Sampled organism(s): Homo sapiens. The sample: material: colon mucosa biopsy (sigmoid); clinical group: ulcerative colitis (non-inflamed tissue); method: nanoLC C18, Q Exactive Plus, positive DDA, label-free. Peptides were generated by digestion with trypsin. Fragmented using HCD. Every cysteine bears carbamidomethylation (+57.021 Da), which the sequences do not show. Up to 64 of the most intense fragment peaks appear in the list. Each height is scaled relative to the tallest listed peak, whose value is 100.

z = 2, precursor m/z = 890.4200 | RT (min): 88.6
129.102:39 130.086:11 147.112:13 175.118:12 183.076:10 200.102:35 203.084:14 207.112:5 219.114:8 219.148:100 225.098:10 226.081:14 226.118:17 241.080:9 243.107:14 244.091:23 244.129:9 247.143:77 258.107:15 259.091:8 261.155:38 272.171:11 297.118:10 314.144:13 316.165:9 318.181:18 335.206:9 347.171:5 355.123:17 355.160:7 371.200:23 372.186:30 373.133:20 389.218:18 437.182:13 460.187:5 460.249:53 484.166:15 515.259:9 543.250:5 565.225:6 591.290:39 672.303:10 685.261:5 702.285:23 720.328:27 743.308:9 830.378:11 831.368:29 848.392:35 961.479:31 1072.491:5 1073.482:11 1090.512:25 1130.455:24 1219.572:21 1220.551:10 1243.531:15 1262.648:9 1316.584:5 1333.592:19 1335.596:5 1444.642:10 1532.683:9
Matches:
  VFAQNEEIQEMAQNK picked at isotope +1 (0.90)
Modifications: none | Matched intensity: 79% | Cleavages seen: 13 of 14 | Protein: Anterior gradient protein 3 (AGR3, Q8TD06) | Organism: Homo sapiens | Precursor neutral mass: 1778.825 Da (M+1 peak)
Labelled peaks: y1 147.11, y2 261.16, y3 389.22, y4 460.25, y5 591.29, y6 720.33, y7 848.39, y8 961.48, y9 1090.51, y10 1219.57, y11 1333.59, y13 1532.68, b2 247.14, b3 318.18, y1-H2O 129.10, y1-NH3 130.09, y2-NH3 244.13, y3-H2O 371.20, y3-NH3 372.19, y7-H2O 830.38, y7-NH3 831.37, y9-H2O 1072.49, y9-NH3 1073.48, y11-NH3 1316.58, y12-NH3 1444.64, b5-NH3 543.25, b6-NH3 672.30, a2 219.15, internal-AQ 200.10, internal-MA 203.08, internal-FA 219.11, internal-NE-H2O 226.08, internal-EE-H2O 241.08, internal-QN 243.11, internal-NE 244.09, internal-QE 258.11, internal-EE 259.09, internal-AQN 314.14, internal-FAQ 347.17, internal-NEE-H2O 355.12, internal-NEE 373.13, internal-QEMA 460.19